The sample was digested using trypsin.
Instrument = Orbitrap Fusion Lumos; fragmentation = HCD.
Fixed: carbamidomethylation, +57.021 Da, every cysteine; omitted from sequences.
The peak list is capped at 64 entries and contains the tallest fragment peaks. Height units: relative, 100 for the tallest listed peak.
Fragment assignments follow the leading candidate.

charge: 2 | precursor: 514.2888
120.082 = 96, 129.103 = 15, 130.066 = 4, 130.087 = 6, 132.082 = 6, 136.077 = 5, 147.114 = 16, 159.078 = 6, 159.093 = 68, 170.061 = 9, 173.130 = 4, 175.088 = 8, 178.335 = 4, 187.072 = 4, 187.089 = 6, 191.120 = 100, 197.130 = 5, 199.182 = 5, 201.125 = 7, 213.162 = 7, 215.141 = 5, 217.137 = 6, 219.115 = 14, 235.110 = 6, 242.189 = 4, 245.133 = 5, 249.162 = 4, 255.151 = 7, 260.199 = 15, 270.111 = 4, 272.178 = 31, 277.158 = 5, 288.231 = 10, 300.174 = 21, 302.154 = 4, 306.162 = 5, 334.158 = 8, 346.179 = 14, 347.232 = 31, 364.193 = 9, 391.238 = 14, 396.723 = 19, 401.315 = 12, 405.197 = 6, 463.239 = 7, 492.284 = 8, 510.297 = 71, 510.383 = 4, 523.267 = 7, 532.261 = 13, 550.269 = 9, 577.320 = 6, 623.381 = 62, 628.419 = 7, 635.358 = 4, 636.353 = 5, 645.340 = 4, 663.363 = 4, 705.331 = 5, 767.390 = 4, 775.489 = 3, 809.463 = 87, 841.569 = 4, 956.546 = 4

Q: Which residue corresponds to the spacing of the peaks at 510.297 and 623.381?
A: A difference of 113.084 is observed; it matches leucine or isoleucine (L/I), residue mass 113.084.

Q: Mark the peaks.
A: 147.114: y1, 260.199: y2, 347.232: y3, 510.297: y4, 623.381: y5, 809.463: y6, 219.115: b2, 405.197: b3, 129.103: y1-H2O, 130.087: y1-NH3, 242.189: y2-H2O, 492.284: y4-H2O, 396.723: y6-NH3 2+, 191.120: a2, 173.130: internal SL-CO, 201.125: internal SL, 249.162: internal IY-CO, 272.178: internal WI-CO, 277.158: internal IY, 300.174: internal WI, 306.162: internal FW-CO, 334.158: internal FW, 346.179: internal IYS-H2O, 364.193: internal IYS, 463.239: internal WIY, 550.269: internal WIYS, 120.082: Imm-F, 136.077: Imm-Y, 159.093: Imm-W

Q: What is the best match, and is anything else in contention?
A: AFWIYSLK
Conf.: 99%
Other candidates: none

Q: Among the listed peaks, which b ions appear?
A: b2 and b3.

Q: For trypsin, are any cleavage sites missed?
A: No missed cleavages.